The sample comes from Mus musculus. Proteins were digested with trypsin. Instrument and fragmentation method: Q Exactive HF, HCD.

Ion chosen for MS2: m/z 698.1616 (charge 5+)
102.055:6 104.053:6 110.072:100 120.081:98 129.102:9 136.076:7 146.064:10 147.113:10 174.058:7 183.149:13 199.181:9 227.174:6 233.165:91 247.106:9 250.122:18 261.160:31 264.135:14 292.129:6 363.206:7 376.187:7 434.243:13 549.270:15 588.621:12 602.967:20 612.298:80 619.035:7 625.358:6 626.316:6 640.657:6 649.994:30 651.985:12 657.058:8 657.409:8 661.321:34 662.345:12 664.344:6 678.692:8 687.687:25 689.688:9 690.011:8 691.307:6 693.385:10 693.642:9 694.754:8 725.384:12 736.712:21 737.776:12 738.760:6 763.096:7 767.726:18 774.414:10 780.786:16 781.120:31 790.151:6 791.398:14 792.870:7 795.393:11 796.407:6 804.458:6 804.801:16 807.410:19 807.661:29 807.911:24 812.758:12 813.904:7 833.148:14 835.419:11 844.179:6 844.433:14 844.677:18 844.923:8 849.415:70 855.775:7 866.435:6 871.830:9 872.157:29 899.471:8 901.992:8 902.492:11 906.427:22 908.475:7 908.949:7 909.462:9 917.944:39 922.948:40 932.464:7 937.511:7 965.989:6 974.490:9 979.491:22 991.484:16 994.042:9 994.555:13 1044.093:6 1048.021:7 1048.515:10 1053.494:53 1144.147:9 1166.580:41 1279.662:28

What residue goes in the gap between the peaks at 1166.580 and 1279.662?
The gap is 113.082, which matches leucine or isoleucine (L/I), residue mass 113.084.

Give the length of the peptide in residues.
Length: 31 residues.

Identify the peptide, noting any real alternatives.
LFADAEEEQRRLGANSGLHIIIFDEIDAICK (near certain)

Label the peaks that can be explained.
- 102.055: E immonium
- 110.072: H immonium
- 120.081: F immonium
- 129.102: y1-H2O
- 147.113: y1
- 233.165: a2
- 250.122: y2
- 261.160: b2
- 363.206: y3
- 376.187: int. IFD
- 434.243: y4
- 549.270: y5
- 694.754: prec-NH3^5
- 736.712: b20^3
- 791.398: y7
- 899.471: b24^3
- 906.427: y8
- 922.948: b17^2
- 979.491: b18^2
- 1048.021: b19^2
- 1048.515: b19^2 isotope
- 1053.494: y9
- 1166.580: y10
- 1279.662: y11

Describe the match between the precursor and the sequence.
Computed m/z 698.1595, giving +3.0 ppm error.